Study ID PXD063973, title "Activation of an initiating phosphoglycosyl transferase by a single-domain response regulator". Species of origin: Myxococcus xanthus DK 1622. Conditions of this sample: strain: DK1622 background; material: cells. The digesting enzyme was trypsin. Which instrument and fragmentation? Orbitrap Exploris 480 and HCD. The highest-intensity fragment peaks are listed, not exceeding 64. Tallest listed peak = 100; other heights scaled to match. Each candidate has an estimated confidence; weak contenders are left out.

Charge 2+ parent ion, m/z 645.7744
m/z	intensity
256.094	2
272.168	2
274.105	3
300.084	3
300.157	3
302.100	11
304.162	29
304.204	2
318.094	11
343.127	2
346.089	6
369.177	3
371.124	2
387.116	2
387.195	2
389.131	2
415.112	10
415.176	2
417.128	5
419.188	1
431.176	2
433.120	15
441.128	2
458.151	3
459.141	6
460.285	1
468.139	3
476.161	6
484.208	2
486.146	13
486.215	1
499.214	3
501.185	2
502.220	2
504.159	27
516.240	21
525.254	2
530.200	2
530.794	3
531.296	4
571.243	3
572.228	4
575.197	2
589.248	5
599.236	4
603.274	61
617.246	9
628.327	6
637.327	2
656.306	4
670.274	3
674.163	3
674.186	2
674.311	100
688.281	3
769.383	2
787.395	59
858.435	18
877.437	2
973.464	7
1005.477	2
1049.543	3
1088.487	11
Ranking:
- SDDDALASPDER: 99%
Modified residues: none
Formula: C50H79N15O25
Monoisotopic mass: 1289.5372 Da
Error: -2.3 ppm
Bonds covered: 9 of 11
Protein: Protein kinase domain protein (MXAN_2077, Q1DAL7)
Position in protein: 672-683
Measured neutral mass: 1289.534 Da
Order taken from the database: S1-D2, E11-R12
Marked peaks: 304.162 (y2) | 419.188 (y3) | 516.240 (y4) | 603.274 (y5) | 674.311 (y6) | 787.395 (y7) | 858.435 (y8) | 973.464 (y9) | 1088.487 (y10) | 318.094 (b3) | 433.120 (b4) | 504.159 (b5) | 617.246 (b6) | 688.281 (b7) | 499.214 (y4-NH3) | 656.306 (y6-H2O) | 769.383 (y7-H2O) | 300.084 (b3-H2O) | 415.112 (b4-H2O) | 486.146 (b5-H2O) | 599.236 (b6-H2O) | 670.274 (b7-H2O) | 476.161 (a5) | 589.248 (a6) | 300.157 (int DAL) | 302.100 (int DDA) | 346.089 (int DDD) | 417.128 (int DDDA)